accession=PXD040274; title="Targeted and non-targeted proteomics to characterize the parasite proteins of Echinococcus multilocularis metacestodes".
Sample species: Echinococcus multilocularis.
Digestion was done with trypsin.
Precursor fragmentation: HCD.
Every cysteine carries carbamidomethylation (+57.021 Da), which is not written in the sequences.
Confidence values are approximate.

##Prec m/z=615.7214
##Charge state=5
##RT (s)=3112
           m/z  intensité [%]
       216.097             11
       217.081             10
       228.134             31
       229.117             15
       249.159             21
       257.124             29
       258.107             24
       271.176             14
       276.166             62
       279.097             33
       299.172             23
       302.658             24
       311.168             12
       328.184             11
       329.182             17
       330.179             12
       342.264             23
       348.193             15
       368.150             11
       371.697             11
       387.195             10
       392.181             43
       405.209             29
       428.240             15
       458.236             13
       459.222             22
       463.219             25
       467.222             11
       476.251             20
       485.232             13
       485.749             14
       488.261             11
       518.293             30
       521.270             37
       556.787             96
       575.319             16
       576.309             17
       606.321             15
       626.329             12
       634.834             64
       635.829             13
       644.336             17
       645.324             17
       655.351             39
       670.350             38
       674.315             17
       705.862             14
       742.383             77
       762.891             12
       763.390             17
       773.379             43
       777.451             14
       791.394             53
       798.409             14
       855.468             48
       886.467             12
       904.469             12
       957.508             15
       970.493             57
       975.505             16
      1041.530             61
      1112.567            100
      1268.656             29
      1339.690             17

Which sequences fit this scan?
QSLFVSEIALYDIANAAGVAADLSHIETR (99%)

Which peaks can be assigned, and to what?
276.166 y2, 405.209 y3, 518.293 y4, 655.351 y5, 742.383 y6, 371.697 y6++, 855.468 y7, 428.240 y7++, 970.493 y8, 485.749 y8++, 1041.530 y9, 521.270 y9++, 1112.567 y10, 556.787 y10++, 606.321 y11++, 1268.656 y12, 634.834 y12++, 1339.690 y13, 670.350 y13++, 705.862 y14++, 762.891 y15++, 798.409 y16++, 216.097 b2, 329.182 b3, 476.251 b4, 575.319 b5, 791.394 b7, 904.469 b8, 975.505 b9, 387.195 y3-H2O, 311.168 b3-H2O, 458.236 b4-H2O, 459.222 b4-NH3, 644.336 b6-H2O, 645.324 b6-NH3, 773.379 b7-H2O, 886.467 b8-H2O, 957.508 b9-H2O, 217.081 int SE, 228.134 int AGV, 229.117 int DI, 257.124 int ANA, 258.107 int AAD, 279.097 int YD, 299.172 int IAN, 330.179 int SLF-H2O, 348.193 int SLF, 392.181 int LYD, 463.219 int FVSE, 467.222 int SHIE, 763.390 y15++ iso1